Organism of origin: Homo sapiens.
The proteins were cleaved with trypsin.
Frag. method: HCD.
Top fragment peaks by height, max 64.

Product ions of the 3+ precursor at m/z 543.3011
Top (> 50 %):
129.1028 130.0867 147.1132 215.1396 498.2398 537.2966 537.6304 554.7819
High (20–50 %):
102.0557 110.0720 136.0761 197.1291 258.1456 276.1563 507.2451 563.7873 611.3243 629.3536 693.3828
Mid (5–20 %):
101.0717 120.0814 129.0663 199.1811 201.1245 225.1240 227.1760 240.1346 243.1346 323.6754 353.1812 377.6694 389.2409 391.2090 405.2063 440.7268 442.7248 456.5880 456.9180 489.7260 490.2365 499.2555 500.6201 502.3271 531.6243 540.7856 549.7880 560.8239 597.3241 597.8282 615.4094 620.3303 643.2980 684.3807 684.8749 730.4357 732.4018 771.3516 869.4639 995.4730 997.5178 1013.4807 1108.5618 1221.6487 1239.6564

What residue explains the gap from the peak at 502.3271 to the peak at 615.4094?
The separation is 113.0823, consistent with leucine or isoleucine (L/I) at residue mass 113.0841.

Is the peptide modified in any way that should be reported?
Nope.

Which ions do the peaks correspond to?
147.1132 is y1 +K | 276.1563 is y2 +E | 389.2409 is y3 +L | 502.3271 is y4 +L | 615.4094 is y5 +L | 730.4357 is y6 +D | 560.8239 is y9^2+ +RYA | 629.3536 is y10^2+ +H | 693.3828 is y11^2+ +Q | 243.1346 is b2 +EL | 1013.4807 is b8 | 507.2451 is b8^2+ | 563.7873 is b9^2+ +L | 1239.6564 is b10 +L | 620.3303 is b10^2+ | 129.1028 is y1-18 | 130.0867 is y1-17 | 258.1456 is y2-18 | 684.3807 is y11-18^2+ | 684.8749 is y11-17^2+ | 225.1240 is b2-18 | 353.1812 is b3-18 | 323.6754 is b5-18^2+ | 405.2063 is b6-18^2+ | 440.7268 is b7-18^2+ | 995.4730 is b8-18 | 498.2398 is b8-18^2+ | 1108.5618 is b9-18 | 554.7819 is b9-18^2+ | 1221.6487 is b10-18 | 611.3243 is b10-18^2+ | 102.0557 is a1 | 215.1396 is a2 | 537.2966 is p-18^3+ | 199.1811 is internal LL-28 | 227.1760 is internal LL | 391.2090 is internal RYA | 101.0717 is Q immonium | 110.0720 is H immonium | 136.0761 is Y immonium | 537.6304 is p-18^3+ 13C

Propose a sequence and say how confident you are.
ELQHRYADLLLEK (99%)

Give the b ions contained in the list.
b2, b8, b9 and b10.

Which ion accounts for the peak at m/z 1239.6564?
Peak at m/z 1239.6564, assigned b10: the first 10 residues (ELQHRYADLL), charge 1+.

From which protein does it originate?
Cell division cycle 5-like protein (CDC5L, Q99459), residues 783 to 795.